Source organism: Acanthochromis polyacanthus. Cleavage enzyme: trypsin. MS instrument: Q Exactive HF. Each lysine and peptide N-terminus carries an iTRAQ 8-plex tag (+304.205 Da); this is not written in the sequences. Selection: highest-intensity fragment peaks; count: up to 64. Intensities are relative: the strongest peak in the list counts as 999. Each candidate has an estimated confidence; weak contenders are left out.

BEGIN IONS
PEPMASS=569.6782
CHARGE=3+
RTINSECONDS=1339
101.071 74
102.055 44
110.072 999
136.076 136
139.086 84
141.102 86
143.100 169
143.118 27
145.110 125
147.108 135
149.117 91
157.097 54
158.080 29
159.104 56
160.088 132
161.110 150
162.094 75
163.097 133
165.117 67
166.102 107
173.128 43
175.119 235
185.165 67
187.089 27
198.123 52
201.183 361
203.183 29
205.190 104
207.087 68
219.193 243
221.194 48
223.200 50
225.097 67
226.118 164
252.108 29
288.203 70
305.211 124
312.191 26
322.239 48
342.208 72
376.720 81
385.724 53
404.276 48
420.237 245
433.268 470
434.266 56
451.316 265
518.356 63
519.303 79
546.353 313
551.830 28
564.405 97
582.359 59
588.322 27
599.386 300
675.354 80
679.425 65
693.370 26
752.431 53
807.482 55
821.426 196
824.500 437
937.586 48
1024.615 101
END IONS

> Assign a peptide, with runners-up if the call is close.
QIHSLPQPTLLR (99%)

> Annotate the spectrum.
175.119 -> y1, 288.203 -> y2, 599.386 -> y5, 824.500 -> y7, 937.586 -> y8, 1024.615 -> y9, 433.268 -> b1, 546.353 -> b2, 342.208 -> b3^2+, 385.724 -> b4^2+, 582.359 -> y5-NH3, 807.482 -> y7-NH3, 752.431 -> b4-H2O, 376.720 -> b4-H2O^2+, 518.356 -> a2, 198.123 -> int PQ-CO, 207.087 -> int HS-H2O, 225.097 -> int HS, 226.118 -> int PQ, 312.191 -> int PTL, 101.071 -> imm(Q), 110.072 -> imm(H), 305.211 -> whole tag

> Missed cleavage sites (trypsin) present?
None.

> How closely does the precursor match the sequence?
The calculated m/z is 569.6788, so the error is -1.1 ppm.

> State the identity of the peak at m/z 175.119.
m/z 175.119 represents y1, namely the last residue (R), charge 1+.

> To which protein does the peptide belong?
Protein farnesyltransferase subunit beta (A0A3Q1H9Y2), residues 49 to 60 (not unique: other genes encoding it, 1).